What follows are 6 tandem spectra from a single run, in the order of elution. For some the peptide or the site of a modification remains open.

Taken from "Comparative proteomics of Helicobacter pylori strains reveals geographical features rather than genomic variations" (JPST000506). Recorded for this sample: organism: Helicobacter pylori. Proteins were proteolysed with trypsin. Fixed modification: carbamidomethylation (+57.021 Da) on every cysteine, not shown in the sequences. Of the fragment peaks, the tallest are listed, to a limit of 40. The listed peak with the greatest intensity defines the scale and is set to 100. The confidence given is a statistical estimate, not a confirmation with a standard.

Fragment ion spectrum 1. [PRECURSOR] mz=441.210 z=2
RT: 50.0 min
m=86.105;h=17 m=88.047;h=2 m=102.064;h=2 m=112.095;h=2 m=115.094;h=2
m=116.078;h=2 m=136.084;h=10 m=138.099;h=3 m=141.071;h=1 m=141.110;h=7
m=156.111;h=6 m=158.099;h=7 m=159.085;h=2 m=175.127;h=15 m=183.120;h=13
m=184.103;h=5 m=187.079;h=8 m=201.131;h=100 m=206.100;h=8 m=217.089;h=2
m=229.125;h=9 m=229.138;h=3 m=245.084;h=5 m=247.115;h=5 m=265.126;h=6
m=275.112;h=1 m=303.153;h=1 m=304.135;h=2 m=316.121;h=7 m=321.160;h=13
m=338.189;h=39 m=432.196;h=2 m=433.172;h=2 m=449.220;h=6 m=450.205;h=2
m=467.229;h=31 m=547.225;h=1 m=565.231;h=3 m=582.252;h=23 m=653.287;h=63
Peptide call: DLADEYR (high, 98%)
Monoisotopic mass: 880.3927 Da | Explained intensity: 33%
Fragment annotation:
- 653.287: y5
- 467.229: y3
- 582.252: y4
- 321.160: y2-NH3
- 449.220: y3-H2O
- 565.231: y4-NH3
- 432.196: prec-H2O++
- 450.205: y3-NH3

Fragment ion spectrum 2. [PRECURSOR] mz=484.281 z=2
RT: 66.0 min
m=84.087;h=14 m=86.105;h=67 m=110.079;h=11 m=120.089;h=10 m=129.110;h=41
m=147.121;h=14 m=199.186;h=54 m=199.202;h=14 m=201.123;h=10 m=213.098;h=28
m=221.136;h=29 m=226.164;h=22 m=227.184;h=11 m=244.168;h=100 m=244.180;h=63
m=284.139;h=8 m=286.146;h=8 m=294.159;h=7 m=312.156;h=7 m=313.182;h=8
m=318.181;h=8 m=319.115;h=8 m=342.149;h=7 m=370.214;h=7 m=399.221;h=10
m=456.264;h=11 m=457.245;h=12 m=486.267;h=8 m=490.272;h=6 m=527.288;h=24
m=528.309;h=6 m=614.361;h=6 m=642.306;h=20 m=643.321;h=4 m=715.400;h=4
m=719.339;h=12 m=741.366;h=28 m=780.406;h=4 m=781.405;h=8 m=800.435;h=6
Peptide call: LIVDAPDPK (high, 99%)
Monoisotopic mass: 966.5386 Da | Explained intensity: 25%
Fragment annotation:
- 244.168: y2
- 741.366: y7
- 527.288: y5
- 642.306: y6
- 399.221: internal IVDA

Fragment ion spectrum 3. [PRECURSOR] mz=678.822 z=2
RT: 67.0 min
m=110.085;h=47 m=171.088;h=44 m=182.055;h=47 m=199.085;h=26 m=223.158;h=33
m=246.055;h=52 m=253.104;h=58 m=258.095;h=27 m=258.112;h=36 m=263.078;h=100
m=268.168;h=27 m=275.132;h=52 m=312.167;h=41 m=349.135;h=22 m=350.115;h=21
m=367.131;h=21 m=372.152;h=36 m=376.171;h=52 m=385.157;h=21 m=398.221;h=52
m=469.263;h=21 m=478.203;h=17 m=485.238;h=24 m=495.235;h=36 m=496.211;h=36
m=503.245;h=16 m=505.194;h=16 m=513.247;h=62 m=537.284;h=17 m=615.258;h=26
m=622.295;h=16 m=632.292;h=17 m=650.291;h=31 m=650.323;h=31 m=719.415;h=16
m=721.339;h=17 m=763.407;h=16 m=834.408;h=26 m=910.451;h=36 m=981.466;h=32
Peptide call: DM[Oxidation]LAFIHHNDK (low, 50%) or DM[Oxidation]LAFIHHDNK (very low, 10%)
Another sequence also explains some of the peaks.
Fragment annotation, taking the likeliest candidate:
- 513.247: y4
- 496.211: y4-NH3
- 495.235: y4-H2O
- 910.451: y7
- 981.466: b8
- 650.291: y5
- 632.292: y5-H2O

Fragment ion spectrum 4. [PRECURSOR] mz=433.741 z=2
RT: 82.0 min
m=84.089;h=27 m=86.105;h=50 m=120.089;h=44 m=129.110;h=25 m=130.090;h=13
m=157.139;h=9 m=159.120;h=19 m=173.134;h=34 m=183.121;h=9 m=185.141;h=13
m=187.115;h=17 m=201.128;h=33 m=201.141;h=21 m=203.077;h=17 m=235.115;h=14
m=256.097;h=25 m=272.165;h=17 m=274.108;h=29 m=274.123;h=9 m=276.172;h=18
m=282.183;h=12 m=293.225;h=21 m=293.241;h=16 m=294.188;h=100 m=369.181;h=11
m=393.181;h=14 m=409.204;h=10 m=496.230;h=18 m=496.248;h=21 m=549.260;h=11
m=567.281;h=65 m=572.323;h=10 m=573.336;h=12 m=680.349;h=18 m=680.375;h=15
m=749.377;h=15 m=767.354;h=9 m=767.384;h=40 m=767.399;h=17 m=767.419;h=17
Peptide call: VSLASDFK (high, 99%)
Monoisotopic mass: 865.4545 Da | Explained intensity: 32%
Fragment annotation:
- 294.188: y2
- 567.281: y5
- 496.248: y4
- 276.172: y2-H2O
- 680.349: y6
- 767.399: y7
- 749.377: y7-H2O
- 282.183: b3-H2O
- 549.260: y5-H2O
- 409.204: y3

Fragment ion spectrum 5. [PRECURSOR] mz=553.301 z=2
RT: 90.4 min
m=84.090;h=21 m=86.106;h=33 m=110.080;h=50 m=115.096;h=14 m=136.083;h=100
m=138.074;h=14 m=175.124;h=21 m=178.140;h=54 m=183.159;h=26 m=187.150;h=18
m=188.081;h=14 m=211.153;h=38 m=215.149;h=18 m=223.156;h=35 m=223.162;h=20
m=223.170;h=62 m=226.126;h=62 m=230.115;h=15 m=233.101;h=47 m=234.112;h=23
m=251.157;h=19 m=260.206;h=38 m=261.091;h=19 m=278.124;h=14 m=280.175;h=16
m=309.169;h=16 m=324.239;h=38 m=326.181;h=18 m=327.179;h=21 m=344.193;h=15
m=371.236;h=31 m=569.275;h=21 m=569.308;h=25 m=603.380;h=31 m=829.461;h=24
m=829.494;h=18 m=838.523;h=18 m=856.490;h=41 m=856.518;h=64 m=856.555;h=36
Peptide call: YNPQTLEIK (low, 60%)
Fragment annotation:
- 603.380: y5
- 261.091: b2-NH3

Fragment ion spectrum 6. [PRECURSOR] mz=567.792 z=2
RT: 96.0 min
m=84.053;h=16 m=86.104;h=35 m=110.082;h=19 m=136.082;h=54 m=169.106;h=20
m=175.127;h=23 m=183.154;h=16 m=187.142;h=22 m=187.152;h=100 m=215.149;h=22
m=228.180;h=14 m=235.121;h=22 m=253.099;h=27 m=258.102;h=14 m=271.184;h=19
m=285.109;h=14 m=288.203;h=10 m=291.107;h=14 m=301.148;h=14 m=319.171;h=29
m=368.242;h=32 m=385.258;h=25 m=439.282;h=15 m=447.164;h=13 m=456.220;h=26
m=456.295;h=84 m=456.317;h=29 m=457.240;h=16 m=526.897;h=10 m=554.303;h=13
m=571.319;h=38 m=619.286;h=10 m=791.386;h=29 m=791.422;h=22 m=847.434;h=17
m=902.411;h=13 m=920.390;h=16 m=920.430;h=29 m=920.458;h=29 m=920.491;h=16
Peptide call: TLEGYDAPLR (high, 99%)
Monoisotopic mass: 1133.5717 Da | Explained intensity: 25%
Fragment annotation:
- 456.295: y4
- 571.319: y5
- 920.458: y8
- 385.258: y3
- 187.142: a2
- 791.422: y7
- 554.303: y5-NH3
- 288.203: y2